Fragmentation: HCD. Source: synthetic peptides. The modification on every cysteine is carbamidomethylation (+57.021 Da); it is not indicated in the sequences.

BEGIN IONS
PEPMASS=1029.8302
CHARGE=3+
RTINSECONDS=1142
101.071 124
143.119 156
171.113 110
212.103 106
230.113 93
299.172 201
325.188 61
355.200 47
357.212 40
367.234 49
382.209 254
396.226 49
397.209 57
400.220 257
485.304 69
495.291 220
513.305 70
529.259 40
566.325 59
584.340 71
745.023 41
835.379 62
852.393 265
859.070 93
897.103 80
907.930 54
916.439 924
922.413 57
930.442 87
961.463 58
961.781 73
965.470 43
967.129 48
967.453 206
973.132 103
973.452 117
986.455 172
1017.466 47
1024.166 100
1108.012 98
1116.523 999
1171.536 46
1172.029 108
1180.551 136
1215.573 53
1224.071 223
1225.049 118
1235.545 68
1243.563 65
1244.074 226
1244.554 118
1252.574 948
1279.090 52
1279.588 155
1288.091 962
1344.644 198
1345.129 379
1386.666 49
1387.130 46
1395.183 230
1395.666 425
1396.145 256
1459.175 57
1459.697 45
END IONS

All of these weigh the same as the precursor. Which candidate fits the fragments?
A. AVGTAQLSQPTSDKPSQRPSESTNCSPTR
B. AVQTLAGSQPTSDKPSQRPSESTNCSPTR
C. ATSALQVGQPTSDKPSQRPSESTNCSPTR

Option B. For the b and y ions, the match counts are 13 for A, 19 for B and 8 for C.

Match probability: 0.99
Assignments: [(1116.523, "y(20)^2+"), (1288.091, "y(24)^2+"), (1252.574, "y(23)^2+"), (916.439, "y(16)^2+"), (852.393, "y(15)^2+"), (400.220, "b(4)"), (382.209, "b(4)-H2O"), (1395.183, "y(26)^2+"), (1244.074, "y(23)-NH3^2+"), (1224.071, "y(22)^2+"), (495.291, "b(5)-H2O"), (299.172, "b(3)"), (1344.644, "y(25)^2+"), (143.119, "a(2)"), (1279.588, "y(24)-NH3^2+"), (1180.551, "y(21)^2+"), (101.071, "imm(Q)"), (171.113, "b(2)"), (1172.029, "y(21)-NH3^2+"), (212.103, "int. QT-H2O"), (973.132, "y(27)^3+"), (1024.166, "precursor-NH3^3+"), (1108.012, "y(20)-NH3^2+"), (230.113, "int. QT"), (930.442, "y(26)^3+"), (584.340, "b(6)"), (513.305, "b(5)"), (1235.545, "y(11)"), (1243.563, "y(23)-H2O^2+"), (835.379, "y(7)"), (566.325, "b(6)-H2O"), (1459.175, "y(27)^2+"), (922.413, "y(8)"), (907.930, "y(16)-NH3^2+"), (1215.573, "y(22)-NH3^2+"), (1279.090, "y(24)-H2O^2+"), (1386.666, "y(26)-NH3^2+"), (1017.466, "y(18)^2+"), (1171.536, "y(21)-H2O^2+"), (529.259, "int. PTSDK")]